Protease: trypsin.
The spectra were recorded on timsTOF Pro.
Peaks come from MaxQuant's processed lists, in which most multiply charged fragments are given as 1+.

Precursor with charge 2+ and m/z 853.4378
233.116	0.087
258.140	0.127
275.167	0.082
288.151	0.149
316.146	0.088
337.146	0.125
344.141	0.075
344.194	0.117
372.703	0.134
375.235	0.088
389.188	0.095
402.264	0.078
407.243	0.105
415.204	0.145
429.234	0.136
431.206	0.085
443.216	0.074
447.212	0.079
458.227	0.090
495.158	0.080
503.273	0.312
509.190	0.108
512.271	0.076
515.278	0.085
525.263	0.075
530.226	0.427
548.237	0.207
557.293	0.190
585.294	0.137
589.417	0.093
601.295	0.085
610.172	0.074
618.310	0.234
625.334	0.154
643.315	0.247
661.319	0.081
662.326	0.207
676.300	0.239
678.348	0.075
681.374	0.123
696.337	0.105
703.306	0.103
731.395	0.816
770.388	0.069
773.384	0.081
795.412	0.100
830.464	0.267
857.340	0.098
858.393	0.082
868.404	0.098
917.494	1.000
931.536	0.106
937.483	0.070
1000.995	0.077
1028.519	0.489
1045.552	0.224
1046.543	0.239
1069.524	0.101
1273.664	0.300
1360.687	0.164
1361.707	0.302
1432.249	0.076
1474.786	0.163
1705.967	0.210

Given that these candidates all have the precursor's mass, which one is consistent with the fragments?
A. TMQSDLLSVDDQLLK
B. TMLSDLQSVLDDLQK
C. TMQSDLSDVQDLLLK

It's B: TMLSDLQSVLDDLQK.

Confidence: very strong
Fragment matches: 275.167 [y2], 415.204 [b4-H2O], 429.234 [internal LSDL], 443.216 [internal VLDD], 503.273 [y4], 530.226 [b5-H2O], 548.237 [b5], 618.310 [y5], 643.315 [b6-H2O], 661.319 [b6], 731.395 [y6], 830.464 [y7], 858.393 [b8-H2O], 917.494 [y8], 1028.519 [y9-NH3], 1045.552 [y9], 1273.664 [y11], 1360.687 [y12]